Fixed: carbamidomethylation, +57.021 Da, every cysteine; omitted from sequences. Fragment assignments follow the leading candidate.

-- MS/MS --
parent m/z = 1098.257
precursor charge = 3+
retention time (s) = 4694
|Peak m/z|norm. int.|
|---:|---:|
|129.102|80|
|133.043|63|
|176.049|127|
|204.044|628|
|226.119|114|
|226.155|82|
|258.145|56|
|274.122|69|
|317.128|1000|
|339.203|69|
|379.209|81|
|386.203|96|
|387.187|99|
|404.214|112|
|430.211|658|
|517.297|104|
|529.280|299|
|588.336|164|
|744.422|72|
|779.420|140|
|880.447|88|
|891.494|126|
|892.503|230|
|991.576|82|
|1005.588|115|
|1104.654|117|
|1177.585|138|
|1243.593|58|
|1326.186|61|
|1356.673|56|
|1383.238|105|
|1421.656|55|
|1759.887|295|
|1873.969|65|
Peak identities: {"404.214": "y3", "517.297": "y4", "588.336": "y5", "744.422": "y7", "891.494": "y8", "1177.585": "y11", "1421.656": "y13", "1759.887": "y16", "880.447": "y16^2+", "1326.186": "y23^2+", "204.044": "b1", "317.128": "b2", "430.211": "b3", "529.280": "b4", "129.102": "y1-H2O", "258.145": "y2-H2O", "386.203": "y3-H2O", "387.187": "y3-NH3", "176.049": "a1", "226.155": "PK internal", "379.209": "IQH internal", "133.043": "immonium C(cam)"}
Rank 1: [Carbamyl]-CILVITWIQHLIPKIEDGNDFGVAIQEK 90%
Modified residues: carbamylation on the N-terminus
Molecular formula: C150H238N38O43S
Monoisotopic mass: 3291.7326 Da
Backbone bonds with an ion: 13 of 27
Organism: Homo sapiens
Observed mass: 3291.749 Da

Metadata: The sample was sourced from Homo sapiens. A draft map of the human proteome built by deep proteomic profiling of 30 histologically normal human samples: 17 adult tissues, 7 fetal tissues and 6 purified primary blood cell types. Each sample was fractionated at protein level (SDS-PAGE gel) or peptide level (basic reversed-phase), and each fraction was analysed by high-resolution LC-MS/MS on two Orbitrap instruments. Conditions of this sample: clinical group: histologically normal; time: adult; material: natural killer cells; extract: basic reversed-phase peptide fractionation; method: basic reversed-phase fractionation, LTQ Orbitrap Elite; fraction: 20. Digestion: trypsin. Dissociation method: HCD.